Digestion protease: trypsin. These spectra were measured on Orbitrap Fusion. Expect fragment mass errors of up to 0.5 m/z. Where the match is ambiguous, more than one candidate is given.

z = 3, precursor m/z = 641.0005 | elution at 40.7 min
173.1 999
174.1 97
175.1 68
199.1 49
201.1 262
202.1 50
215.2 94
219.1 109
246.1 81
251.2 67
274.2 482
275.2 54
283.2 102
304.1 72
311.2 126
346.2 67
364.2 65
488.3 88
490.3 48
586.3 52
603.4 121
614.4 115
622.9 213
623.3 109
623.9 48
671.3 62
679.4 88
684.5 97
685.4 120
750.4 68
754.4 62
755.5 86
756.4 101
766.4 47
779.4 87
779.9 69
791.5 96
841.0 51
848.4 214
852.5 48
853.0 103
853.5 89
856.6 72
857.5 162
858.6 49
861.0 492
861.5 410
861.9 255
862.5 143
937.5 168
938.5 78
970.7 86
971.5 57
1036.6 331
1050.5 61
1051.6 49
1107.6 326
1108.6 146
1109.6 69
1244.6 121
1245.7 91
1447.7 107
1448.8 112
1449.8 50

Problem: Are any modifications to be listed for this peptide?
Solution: None.

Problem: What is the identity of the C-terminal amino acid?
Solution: The residue is arginine (R).

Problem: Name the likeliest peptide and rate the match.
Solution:
  TVYSLLHGLGNYDVDVR | 99%

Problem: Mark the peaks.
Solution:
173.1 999 a2
174.1 97 ?
175.1 68 ?
199.1 49 ?
201.1 262 b2
202.1 50 ?
215.2 94 ?
219.1 109 ?
246.1 81 ?
251.2 67 ?
274.2 482 y2
275.2 54 ?
283.2 102 ?
304.1 72 ?
311.2 126 ?
346.2 67 b3-18
364.2 65 b3
488.3 88 y4
490.3 48 ?
586.3 52 y5-17
603.4 121 y5
614.4 115 ?
622.9 213 y11^2+
623.3 109 ?
623.9 48 ?
671.3 62 ?
679.4 88 y12^2+
684.5 97 ?
685.4 120 ?
750.4 68 ?
754.4 62 ?
755.5 86 ?
756.4 101 ?
766.4 47 y6
779.4 87 y14^2+
779.9 69 ?
791.5 96 ?
841.0 51 ?
848.4 214 ?
852.5 48 ?
853.0 103 ?
853.5 89 b8-18
856.6 72 ?
857.5 162 ?
858.6 49 ?
861.0 492 y15^2+
861.5 410 ?
861.9 255 ?
862.5 143 ?
937.5 168 y8
938.5 78 y8 isotope
970.7 86 ?
971.5 57 ?
1036.6 331 ?
1050.5 61 y9
1051.6 49 y9 isotope
1107.6 326 y10
1108.6 146 y10 isotope
1109.6 69 ?
1244.6 121 y11
1245.7 91 y11 isotope
1447.7 107 ?
1448.8 112 ?
1449.8 50 ?

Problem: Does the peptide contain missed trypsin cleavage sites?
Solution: None present.

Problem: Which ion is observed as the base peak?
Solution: The signal at m/z 173.1 corresponds to a2, namely the first 2 residues (TV), charge 1+, minus CO.

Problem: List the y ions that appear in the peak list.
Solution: y2, y4, y5, y6, y8, y9, y10, y11, y12, y14 and y15.